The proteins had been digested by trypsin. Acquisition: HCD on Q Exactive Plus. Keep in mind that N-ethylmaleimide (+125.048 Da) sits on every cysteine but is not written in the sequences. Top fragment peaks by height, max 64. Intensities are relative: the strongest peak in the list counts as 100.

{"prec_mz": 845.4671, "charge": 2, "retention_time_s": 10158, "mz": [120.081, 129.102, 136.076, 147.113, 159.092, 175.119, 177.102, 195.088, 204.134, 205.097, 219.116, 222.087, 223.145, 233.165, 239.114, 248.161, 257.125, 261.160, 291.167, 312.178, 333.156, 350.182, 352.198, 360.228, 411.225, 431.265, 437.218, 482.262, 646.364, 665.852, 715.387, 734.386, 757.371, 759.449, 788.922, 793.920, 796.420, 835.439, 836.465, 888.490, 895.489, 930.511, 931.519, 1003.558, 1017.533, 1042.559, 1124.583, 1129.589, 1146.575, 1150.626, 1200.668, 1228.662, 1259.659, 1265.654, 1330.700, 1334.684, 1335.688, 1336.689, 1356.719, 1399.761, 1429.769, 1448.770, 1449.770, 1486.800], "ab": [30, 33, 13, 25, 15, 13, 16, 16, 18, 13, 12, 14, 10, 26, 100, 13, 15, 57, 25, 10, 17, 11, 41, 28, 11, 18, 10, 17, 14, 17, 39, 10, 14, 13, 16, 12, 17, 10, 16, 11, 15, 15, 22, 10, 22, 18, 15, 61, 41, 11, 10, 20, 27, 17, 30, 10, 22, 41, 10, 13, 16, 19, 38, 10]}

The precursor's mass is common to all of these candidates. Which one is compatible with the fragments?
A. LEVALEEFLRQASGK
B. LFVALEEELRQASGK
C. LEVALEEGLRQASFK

The peptide is LFVALEEELRQASGK (B).

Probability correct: 0.90
Annotated peaks:
b2: 261.160
y10: 1146.575
y13++: 715.387
y1-H2O: 129.102
y12: 1330.700
imm F: 120.081
b3: 360.228
y11: 1259.659
a2: 233.165
y1: 147.113
y3: 291.167
y9: 1017.533
b4: 431.265
y2: 204.134
y12++: 665.852
y13: 1429.769
precursor-H2O++: 836.465
y14++: 788.922
y6: 646.364
y7: 759.449
b12: 1399.761
y8: 888.490
b10: 1200.668
b13: 1486.800
Probable second peptide in the scan: GFQQVSFVNSIATYK [z=2] - b2 205.097, b3 333.156, y3 411.225, y4 482.262, y7 796.420, y8 895.489, y9 1042.559, y10 1129.589, y11 1228.662, y12 1356.719